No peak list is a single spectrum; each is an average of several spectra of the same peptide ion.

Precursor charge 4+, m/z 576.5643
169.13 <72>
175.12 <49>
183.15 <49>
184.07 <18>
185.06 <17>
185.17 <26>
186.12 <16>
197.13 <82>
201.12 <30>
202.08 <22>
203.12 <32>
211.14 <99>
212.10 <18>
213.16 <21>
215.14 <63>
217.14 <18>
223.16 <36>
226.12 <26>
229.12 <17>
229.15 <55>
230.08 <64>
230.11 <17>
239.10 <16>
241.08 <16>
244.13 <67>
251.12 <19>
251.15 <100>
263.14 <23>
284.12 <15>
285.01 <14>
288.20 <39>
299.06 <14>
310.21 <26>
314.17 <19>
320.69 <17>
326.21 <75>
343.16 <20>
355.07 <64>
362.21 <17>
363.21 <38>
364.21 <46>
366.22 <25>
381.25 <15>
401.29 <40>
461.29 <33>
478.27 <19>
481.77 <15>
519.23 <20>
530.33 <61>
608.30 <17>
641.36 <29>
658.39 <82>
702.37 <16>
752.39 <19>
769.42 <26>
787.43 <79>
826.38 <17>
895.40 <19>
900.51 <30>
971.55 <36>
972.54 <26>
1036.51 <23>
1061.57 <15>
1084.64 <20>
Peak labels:
175.12 y1
288.20 y2
401.29 y3
530.33 y4
658.39 y5
787.43 y6
900.51 y7
971.55 y8
1084.64 y9
230.08 b2
343.16 b3
895.40 b9
702.37 b14²⁺
641.36 y5-NH3
320.69 y5-H2O²⁺
972.54 y18-NH3²⁺
202.08 a2
310.21 internal-PVL
314.17 internal-AIE
381.25 internal-PVLA
Sequences that fit:
1. NDIASHAGEKPVLAIEQEILR (almost certain)
Intensity explained: 33%
Cleavages seen: 12 of 20
Order taken from the database: N1-D2, A4-E9, K10-V12

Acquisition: The specimen is from Escherichia coli. Fragmentation: HCD.